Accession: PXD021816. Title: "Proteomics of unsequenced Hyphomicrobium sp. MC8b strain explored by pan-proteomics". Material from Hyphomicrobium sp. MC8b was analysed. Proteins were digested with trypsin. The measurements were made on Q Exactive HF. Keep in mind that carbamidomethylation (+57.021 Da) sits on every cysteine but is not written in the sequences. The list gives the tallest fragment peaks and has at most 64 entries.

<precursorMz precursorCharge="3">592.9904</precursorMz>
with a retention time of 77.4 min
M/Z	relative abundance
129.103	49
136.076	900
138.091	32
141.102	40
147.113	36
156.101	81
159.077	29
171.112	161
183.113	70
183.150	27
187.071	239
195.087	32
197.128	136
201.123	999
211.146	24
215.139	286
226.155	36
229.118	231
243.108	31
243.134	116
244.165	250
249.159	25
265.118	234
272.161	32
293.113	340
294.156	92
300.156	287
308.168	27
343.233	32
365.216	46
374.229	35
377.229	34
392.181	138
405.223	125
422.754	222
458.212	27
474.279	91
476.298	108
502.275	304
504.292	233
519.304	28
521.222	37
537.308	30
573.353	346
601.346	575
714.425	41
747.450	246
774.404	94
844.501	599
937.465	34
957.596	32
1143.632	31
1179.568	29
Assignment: DLYEIGEIPPLGHVPK 99%
Mods: none; Calculated mass: 1775.9458 Da; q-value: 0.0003; Measured neutral mass: 1775.949 Da; Order not fixed by the main ion series: D1-L2, I5-I8, P10-L11, G12-H13
Peak identities: y1 +K (147.113) | y2 +P (244.165) | y3 +V (343.233) | y5 +GH (537.308) | y7 +PL (747.450) | y7^2 (374.229) | y8 +P (844.501) | y8^2 (422.754) | b2 +DL (229.118) | b3 +Y (392.181) | b4 +E (521.222) | y1-H2O (129.103) | y2-H2O (226.155) | a2 (201.123) | int. GE-CO (159.077) | int. IG (171.112) | int. GE (187.071) | int. GH (195.087) | int. VP (197.128) | int. EI-CO (215.139) | int. EI (243.134) | int. YE-CO (265.118) | int. YE (293.113) | int. GHV (294.156) | int. EIG (300.156) | int. PPLG (365.216) | int. PLGH (405.223) | int. PPLGH (502.275) | int. PLGHV (504.292) | int. PPLGHV (601.346) | imm Y (136.076)